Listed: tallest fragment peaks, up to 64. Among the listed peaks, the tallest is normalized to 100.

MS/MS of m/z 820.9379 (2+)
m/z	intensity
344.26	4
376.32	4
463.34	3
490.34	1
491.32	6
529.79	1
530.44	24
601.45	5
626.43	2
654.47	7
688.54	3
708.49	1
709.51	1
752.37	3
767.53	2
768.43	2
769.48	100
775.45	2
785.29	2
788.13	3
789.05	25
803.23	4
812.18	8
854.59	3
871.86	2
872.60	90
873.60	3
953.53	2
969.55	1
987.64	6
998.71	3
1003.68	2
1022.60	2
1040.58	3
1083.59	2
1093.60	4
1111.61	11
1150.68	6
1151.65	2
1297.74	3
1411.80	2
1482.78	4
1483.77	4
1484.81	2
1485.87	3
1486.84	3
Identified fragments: 376.32 y1 +K(+229.16) | 530.44 y3 +PG | 601.45 y4 +A | 688.54 y5 +S | 872.60 y7 +PS | 987.64 y8 +D | 1150.68 y9 +Y | 1297.74 y10 +F | 344.26 b1 +(+229.16)-N | 491.32 b2 +F | 654.47 b3 +Y | 769.48 b4 +D | 953.53 b6 +PS | 1040.58 b7 +S | 1111.61 b8 +A | 854.59 y7-H2O | 752.37 b4-NH3 | 1022.60 b7-H2O | 1093.60 b8-H2O | 463.34 a2 | 626.43 a3 | 1083.59 a8 | 812.18 prec-H2O 2+ | 873.60 y7 isotope | 1151.65 y9 isotope
Assignment: (+229.16)-NFYDPSSAPGK(+229.16)
Estimated confidence: confident
Not ruled out: none
Molecular formula: C69[13C]8H115N15[15N]2O22
Calculated mass: 1639.8612 Da
Bonds covered: 8 of 10
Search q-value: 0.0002
Source protein: E3 ubiquitin-protein ligase DTX1 (DTX1, Q86Y01)
Neutral mass: 1639.861 Da
Order not shown by the fragments: P5-S6, P9-G10

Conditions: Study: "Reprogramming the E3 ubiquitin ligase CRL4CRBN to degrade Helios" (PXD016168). Derived from Homo sapiens. Conditions of this sample: run type: fraction series; strain: Jurkat; material: cells; health: T-cell acute lymphoblastic leukemia cell line; time: 4 hours; tmt channels: vehicle (DMSO) x3, ALV1 1 µM, ALV2 1 µM; fraction: 15. enzyme=trypsin. The peptide ions were fragmented by CID; the mass spectrometer was Orbitrap Fusion Lumos. Low-resolution MS/MS; allow 0.5 m/z on fragment masses.